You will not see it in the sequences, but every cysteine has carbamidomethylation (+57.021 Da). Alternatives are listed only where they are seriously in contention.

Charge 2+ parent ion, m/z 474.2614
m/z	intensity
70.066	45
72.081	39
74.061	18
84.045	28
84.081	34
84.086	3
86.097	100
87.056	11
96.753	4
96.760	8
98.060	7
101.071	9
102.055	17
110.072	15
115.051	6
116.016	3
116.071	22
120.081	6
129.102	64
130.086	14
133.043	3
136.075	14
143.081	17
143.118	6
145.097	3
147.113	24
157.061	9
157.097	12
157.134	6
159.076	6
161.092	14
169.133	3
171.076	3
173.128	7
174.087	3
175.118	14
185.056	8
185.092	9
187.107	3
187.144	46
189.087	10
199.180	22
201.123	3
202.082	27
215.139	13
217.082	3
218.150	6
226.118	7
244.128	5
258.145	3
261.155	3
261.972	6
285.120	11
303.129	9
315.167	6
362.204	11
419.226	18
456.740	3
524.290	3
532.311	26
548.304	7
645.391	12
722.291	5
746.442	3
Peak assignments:
  74.061 immonium T
  84.081 immonium K-17
  86.097 immonium L/I
  87.056 immonium N
  129.102 y1-18
  130.086 y1-17
  147.113 y1
  174.087 a2
  185.056 b2-17
  201.123 y2-17
  202.082 b2
  218.150 y2
  258.145 y5-17^2
  285.120 b3-18
  303.129 b3
  315.167 y3-17
  419.226 y4
  532.311 y5
  645.391 y6
  746.442 y7
Match: SNTLLSNAK
Probability correct: 99%
Formula: C39H70N12O15 | Precursor mass error: -0.1 ppm | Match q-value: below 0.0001 | Protein match: FERM domain-containing protein (TRIADDRAFT_19795, B3RHY4) | Position in protein: 1139-1147 | Precursor neutral mass: 946.508 Da | Residues the ladder does not order: S1-N2, S6-N7

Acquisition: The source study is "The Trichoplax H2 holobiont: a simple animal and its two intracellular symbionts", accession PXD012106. This sample is of Trichoplax sp. H2 origin. Conditions of this sample: material: whole animals. Proteins were proteolysed with trypsin. Mass spectrometer: Q Exactive. Fragmentation method: HCD.